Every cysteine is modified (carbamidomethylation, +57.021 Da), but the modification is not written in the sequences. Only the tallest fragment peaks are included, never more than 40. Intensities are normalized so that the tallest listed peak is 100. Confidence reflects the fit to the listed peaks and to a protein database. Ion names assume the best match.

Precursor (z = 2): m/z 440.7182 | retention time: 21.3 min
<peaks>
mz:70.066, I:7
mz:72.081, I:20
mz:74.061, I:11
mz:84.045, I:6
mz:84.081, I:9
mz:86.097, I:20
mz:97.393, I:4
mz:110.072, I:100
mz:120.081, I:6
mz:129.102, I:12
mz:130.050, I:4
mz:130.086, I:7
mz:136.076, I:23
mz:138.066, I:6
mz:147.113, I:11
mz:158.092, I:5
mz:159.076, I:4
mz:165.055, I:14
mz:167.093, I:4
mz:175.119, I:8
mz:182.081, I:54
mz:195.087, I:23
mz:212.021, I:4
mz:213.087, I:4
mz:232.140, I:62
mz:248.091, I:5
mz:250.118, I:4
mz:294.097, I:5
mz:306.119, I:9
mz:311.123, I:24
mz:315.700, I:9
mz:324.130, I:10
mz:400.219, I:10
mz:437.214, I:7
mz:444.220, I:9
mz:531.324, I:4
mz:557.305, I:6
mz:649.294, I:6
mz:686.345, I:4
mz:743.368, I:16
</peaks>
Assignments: {"immonium P": 70.066, "immonium E-H2O": 84.045, "immonium L/I": 86.097, "immonium H": 110.072, "y1-NH3": 158.092, "a2": 167.093, "y1": 175.119, "b2": 195.087, "int(PD)": 213.087, "y2": 232.140, "b3-H2O": 306.119, "b3": 324.130, "b4": 437.214, "y4": 444.220, "y5": 557.305, "b6": 649.294, "y6": 686.345, "y7": 743.368}
Candidates, best first:
1. HGELPDGR	0.99
Modified residues: none; Monoisotopic mass: 879.4199 Da; Precursor error: +2.2 ppm; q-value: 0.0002; Protein: F-actin-capping protein subunit alpha (PLOB_00029672, A0ABN8S083); Location: 79-86; Species: Porites lobata; Precursor neutral mass: 879.422 Da; Order not fixed by the main ion series: P5-D6

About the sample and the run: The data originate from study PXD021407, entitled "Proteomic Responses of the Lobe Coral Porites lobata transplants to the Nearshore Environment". Species sampled: Porites lobata. Coral host S9 fraction in 6 M urea, centrifuged to remove zooxanthellae; reduced, alkylated, trypsin-digested; nanoLC C18 (5-35% acetonitrile, 90 min) on Q Exactive, top-20 DDA, triplicate injections, QC every 5th injection. Recorded for this sample: material: coral fragment; extract: host S9 post-mitochondrial protein fraction, tryptic digest. Proteins were cut into peptides with trypsin. Instrument and fragmentation method: Q Exactive, HCD.